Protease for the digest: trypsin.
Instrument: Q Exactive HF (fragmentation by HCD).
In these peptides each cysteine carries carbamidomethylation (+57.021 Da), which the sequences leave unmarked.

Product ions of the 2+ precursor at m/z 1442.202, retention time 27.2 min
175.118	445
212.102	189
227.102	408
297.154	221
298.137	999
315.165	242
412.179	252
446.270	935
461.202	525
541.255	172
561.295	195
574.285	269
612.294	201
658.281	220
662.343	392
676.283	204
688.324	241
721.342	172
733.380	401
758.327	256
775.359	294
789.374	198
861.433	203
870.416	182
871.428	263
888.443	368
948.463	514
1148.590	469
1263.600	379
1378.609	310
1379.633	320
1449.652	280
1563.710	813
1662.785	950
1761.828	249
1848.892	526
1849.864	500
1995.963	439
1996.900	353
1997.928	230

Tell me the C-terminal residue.
R, arginine.

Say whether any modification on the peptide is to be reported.
No modification to report.

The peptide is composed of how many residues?
27 residues.

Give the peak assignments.
| m/z | ion |
|---|---|
| 175.118 | y(1)+ |
| 212.102 | int. NP |
| 227.102 | int. PE |
| 297.154 | b(3)-H2O+ |
| 298.137 | b(3)-NH3+ |
| 315.165 | b(3)+ |
| 412.179 | int. NPEA |
| 446.270 | y(4)+ |
| 461.202 | int. PEAY |
| 541.255 | b(5)+ |
| 561.295 | y(5)+ |
| 574.285 | int. PEAYL |
| 612.294 | b(6)+ |
| 662.343 | y(6)+ |
| 733.380 | y(7)+ |
| 758.327 | b(7)-NH3+ |
| 775.359 | b(7)+ |
| 861.433 | y(8)+ |
| 888.443 | b(8)+ |
| 948.463 | y(9)+ |
| 1148.590 | y(11)+ |
| 1263.600 | y(12)+ |
| 1563.710 | y(15)+ |
| 1662.785 | y(16)+ |
| 1761.828 | y(17)+ |
| 1848.892 | y(18)+ |
| 1995.963 | y(19)+ |

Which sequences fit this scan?
1. VTNPEAYLFSVVNADDSLSQATDSALR, 0.99

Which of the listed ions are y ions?
y1, y4, y5, y6, y7, y8, y9, y11, y12, y15, y16, y17, y18 and y19.

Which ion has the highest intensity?
m/z 298.137 is due to b(3)-NH3+, that is, the first 3 residues (VTN), charge 1+ after loss of ammonia.

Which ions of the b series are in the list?
b3, b5, b6, b7 and b8.

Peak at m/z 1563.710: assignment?
The annotation at m/z 1563.710 is y(15)+, which stands for the last 15 residues (NADDSLSQATDSALR), charge 1+.